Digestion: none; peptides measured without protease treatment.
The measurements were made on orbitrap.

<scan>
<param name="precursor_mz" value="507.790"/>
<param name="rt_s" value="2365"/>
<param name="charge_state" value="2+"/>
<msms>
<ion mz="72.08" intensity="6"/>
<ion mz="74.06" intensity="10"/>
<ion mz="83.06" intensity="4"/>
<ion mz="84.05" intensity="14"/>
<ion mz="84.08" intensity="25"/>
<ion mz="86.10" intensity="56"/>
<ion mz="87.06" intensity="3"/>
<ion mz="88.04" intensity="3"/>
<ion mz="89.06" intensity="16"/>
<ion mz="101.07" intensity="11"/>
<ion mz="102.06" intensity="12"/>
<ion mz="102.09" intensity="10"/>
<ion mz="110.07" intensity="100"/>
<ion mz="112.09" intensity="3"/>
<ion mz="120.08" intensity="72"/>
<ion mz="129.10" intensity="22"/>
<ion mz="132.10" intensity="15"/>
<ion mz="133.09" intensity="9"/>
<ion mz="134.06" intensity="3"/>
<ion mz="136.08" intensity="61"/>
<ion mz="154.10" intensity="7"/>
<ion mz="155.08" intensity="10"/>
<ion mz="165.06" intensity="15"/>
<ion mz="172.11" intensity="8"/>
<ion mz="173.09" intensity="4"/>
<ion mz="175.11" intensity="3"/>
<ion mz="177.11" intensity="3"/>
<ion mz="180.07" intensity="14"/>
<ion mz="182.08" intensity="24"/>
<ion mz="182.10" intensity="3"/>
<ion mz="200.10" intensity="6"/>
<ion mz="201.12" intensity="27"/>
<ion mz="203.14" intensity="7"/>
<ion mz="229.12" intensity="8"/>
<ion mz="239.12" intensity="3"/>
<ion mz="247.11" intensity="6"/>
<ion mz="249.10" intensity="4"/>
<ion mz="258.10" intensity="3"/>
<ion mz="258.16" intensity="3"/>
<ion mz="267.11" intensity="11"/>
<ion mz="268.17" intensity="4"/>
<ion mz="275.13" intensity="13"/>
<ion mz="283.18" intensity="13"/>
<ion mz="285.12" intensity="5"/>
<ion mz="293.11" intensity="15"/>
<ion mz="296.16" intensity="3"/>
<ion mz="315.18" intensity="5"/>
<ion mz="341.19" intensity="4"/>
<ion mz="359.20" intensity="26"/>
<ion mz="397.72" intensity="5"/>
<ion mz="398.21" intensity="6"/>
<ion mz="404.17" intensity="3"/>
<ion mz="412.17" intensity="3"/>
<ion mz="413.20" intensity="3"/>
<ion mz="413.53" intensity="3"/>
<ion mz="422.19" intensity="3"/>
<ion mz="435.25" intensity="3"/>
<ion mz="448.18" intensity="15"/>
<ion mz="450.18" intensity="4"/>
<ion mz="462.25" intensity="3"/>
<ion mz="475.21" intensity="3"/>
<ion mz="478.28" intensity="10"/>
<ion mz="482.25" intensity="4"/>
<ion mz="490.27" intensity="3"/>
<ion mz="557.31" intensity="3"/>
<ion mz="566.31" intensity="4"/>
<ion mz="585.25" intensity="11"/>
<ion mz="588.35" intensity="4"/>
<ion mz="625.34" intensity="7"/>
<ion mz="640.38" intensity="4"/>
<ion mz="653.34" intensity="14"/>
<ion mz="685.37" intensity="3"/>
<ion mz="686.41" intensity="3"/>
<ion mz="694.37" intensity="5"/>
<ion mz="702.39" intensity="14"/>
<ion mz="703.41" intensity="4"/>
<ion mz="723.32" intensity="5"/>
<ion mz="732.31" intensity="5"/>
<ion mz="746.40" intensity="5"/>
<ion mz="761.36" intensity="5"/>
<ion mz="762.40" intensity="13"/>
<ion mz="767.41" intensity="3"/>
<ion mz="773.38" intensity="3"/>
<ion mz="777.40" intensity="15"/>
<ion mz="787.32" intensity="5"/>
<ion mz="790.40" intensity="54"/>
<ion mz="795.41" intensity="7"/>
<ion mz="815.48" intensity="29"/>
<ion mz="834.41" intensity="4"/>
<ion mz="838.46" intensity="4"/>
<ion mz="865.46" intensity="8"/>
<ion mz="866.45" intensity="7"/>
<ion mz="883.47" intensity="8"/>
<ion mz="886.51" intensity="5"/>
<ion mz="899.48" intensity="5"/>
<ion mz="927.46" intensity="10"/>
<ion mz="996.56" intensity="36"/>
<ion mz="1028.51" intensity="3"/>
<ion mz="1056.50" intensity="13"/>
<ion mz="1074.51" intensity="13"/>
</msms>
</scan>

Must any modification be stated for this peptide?
Modifications to report: none.

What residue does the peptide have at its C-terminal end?
L/I, leucine or isoleucine.

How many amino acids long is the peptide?
Length: 9 residues.

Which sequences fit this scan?
QAINRQTAL
P(correct): 0.99
Other possibilities: n/a

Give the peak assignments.
y1 132.10
y2 203.14
y5 588.35
y6 702.39
y7 815.48
y8 886.51
b2 200.10
b8 883.47
y8-NH3²⁺ 435.25
b2-H2O 182.10
b3-NH3 296.16
b5-NH3 566.31
b7-NH3 795.41
b7-H2O²⁺ 397.72
b7-NH3²⁺ 398.21
b8-H2O 865.46
b8-NH3 866.45
a1 101.07
a2 172.11
Imm-T 74.06
Imm-Q-NH3 84.05
Imm-L/I 86.10
Imm-N 87.06
Imm-R-NH3 112.09